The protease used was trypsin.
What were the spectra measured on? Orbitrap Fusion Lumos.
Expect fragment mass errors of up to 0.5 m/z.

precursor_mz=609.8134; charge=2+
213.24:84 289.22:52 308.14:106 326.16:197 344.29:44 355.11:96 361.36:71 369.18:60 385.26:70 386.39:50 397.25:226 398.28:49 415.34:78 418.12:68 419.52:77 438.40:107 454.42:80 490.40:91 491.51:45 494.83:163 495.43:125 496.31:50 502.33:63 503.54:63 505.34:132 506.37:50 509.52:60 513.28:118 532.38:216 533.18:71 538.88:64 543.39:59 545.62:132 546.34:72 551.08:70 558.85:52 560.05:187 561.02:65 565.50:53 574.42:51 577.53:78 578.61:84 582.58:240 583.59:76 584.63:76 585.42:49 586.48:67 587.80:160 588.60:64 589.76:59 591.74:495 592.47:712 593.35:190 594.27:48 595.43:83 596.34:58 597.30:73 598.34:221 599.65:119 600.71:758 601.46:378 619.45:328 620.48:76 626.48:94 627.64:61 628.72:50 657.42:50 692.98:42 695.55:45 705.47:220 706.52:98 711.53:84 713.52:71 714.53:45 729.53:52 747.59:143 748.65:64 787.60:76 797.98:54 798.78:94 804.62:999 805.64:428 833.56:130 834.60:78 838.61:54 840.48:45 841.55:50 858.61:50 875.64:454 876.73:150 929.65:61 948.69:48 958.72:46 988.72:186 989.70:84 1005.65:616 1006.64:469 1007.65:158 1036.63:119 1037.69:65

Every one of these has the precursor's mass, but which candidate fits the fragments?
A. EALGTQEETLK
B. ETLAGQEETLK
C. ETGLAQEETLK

B.

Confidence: 0.99
Fragment annotation:
m/z 804.62: y7
m/z 600.71: prec-H2O++
m/z 875.64: y8
m/z 805.64: y7 isotope
m/z 619.45: y5
m/z 988.72: y9
m/z 876.73: y8 isotope
m/z 747.59: y6
m/z 545.62: y10++
m/z 438.40: y8++
m/z 490.40: y4
m/z 711.53: b7-H2O
m/z 989.70: y9 isotope
m/z 213.24: b2-H2O
m/z 454.42: b5-H2O
m/z 415.34: b4
m/z 620.48: y5 isotope
m/z 787.60: y7-NH3
m/z 361.36: y3
m/z 748.65: y6 isotope
m/z 841.55: b8-NH3
m/z 840.48: b8-H2O